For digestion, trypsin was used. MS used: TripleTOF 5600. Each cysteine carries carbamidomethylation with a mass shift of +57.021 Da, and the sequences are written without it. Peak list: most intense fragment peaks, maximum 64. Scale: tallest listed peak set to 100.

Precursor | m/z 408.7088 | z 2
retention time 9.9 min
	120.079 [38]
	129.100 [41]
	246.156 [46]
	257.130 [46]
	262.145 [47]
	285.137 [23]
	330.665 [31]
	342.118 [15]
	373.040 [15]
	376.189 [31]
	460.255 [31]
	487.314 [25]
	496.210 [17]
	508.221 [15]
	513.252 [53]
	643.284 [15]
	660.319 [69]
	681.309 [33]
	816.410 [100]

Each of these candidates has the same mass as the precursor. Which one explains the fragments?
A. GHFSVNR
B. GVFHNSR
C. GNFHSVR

B fits best. Matched b and y ions by option: 0 for A, 5 for B and 0 for C.

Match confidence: 95%
Peak assignments: precursor+ 816.410; y5+ 660.319; y4+ 513.252; y4++ 257.130; a2+ 129.100; immonium F 120.079; y5++ 330.665; y3+ 376.189; FH internal 285.137; y5-NH3+ 643.284